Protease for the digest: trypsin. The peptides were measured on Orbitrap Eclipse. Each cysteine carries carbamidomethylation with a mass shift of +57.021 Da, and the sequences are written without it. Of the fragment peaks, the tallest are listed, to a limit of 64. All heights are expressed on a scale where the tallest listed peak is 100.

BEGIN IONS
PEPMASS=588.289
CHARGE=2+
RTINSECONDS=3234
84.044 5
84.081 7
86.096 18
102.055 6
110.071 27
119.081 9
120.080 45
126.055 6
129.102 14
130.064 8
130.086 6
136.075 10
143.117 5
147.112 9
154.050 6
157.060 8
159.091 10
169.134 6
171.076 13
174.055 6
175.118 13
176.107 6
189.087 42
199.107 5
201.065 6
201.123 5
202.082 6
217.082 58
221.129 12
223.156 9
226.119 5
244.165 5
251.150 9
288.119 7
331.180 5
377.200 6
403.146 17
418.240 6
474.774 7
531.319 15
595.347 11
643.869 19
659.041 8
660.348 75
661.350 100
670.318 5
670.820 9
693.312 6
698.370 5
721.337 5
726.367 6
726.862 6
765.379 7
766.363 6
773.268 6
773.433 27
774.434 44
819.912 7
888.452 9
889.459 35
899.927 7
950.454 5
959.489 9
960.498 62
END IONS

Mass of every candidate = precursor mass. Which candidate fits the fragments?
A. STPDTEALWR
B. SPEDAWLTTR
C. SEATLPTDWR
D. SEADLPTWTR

D: SEADLPTWTR. b and y ions that find a matching peak: 2 for A, 1 for B, 5 for C and 8 for D.

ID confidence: 0.99
Peak identities: 175.12: y(1) | 660.35: y(5) | 773.43: y(6) | 888.45: y(7) | 959.49: y(8) | 217.08: b(2) | 288.12: b(3) | 403.15: b(4) | 189.09: a(2) | 84.04: immonium E-18 | 86.10: immonium L/I | 102.06: immonium E | 159.09: immonium W